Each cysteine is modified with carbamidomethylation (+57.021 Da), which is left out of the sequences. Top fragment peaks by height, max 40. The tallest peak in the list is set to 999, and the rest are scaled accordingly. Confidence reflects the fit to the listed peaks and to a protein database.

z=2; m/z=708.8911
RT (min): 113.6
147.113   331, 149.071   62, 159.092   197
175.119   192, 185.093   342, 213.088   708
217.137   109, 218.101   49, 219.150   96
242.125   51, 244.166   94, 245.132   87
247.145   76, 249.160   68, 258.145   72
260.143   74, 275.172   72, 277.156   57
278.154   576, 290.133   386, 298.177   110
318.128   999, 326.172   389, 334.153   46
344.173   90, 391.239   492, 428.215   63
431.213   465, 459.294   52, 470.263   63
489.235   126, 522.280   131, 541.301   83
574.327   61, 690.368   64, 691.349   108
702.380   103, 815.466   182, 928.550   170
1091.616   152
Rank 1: (+26)-DALYLIQDAIQK
ID confidence: probable, 85%
Runners-up: another sequence or form - outside chance, 15%
Calculated mass: 1415.7660 Da
Precursor error: +1.1 ppm
Intensity explained: 39%
Cleavages seen: 9 of 11
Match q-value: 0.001
Residues the ladder does not order: D1-A2, A9-I10
Annotation:
147.113   331 "y1", 149.071   62 "?", 159.092   197 "?"
175.119   192 "?", 185.093   342 "a2", 213.088   708 "b2"
217.137   109 "?", 218.101   49 "?", 219.150   96 "?"
242.125   51 "?", 244.166   94 "?", 245.132   87 "?"
247.145   76 "?", 249.160   68 "?", 258.145   72 "y2-17"
260.143   74 "?", 275.172   72 "y2", 277.156   57 "?"
278.154   576 "?", 290.133   386 "?", 298.177   110 "a3"
318.128   999 "?", 326.172   389 "b3", 334.153   46 "?"
344.173   90 "?", 391.239   492 "?", 428.215   63 "int(IQDA)"
431.213   465 "?", 459.294   52 "y4", 470.263   63 "int(LIQD)"
489.235   126 "b4", 522.280   131 "?", 541.301   83 "?"
574.327   61 "y5", 690.368   64 "?", 691.349   108 "?"
702.380   103 "y6", 815.466   182 "y7", 928.550   170 "y8"
1091.616   152 "y9"

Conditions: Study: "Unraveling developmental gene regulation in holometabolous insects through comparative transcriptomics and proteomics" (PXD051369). This one is from Bombyx mori. Experimental condition: material: whole animal; time: pupa, day 3 post-pupation; stage: pupa. Digestion enzyme: trypsin. Data were collected with HCD fragmentation on Orbitrap Exploris 480.